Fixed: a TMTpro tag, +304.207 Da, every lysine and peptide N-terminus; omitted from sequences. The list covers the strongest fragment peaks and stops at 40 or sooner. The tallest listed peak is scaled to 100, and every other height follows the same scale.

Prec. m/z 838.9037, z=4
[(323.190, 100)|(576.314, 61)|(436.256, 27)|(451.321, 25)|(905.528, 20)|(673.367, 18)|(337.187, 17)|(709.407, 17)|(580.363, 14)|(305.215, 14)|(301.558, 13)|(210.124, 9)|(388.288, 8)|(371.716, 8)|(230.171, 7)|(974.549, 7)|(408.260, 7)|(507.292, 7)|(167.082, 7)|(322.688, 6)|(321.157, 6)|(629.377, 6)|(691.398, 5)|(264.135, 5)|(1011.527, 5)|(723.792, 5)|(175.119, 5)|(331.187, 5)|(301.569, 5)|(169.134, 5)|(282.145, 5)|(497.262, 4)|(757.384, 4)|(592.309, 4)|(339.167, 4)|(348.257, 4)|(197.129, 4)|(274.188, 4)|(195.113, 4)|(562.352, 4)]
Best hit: MAS(+79.97)PPPSGPPSAAHTPFHQS(+79.97)PVEEK via the M+1 peak
Reliability: 0.85
Runners-up: MAS(+79.97)PPPSGPPSAAHT(+79.97)PFHQSPVEEK via the M+1 peak, probability 0.05
Too few site-determining ions to place the modification firmly.
Source protein: Microtubule-associated protein 1A (Map1a, Q9QYR6)
Species: Mus musculus
Explained peaks (first sequence): y1 +K at 451.321, y2 +E at 580.363, y3 +E at 709.407, y5 +PV at 905.528, b1 +M at 436.256, b2 +A at 507.292, y2-H2O at 562.352, y3-H2O at 691.398, y6-H3PO4 at 974.549, b3-H3PO4 at 576.314, b4-H3PO4 at 673.367, b8-H3PO4 at 1011.527, a1 at 408.260, int. PV-CO at 169.134, int. PP at 195.113, int. PV at 197.129, int. PPS-H2O at 264.135, int. PPS at 282.145, int. PPSG at 339.167, tag ion at 305.215

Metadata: Taxon: Mus musculus. Experimental condition: material: brain. The digesting enzyme was trypsin. Which instrument and fragmentation? Q Exactive HF and HCD.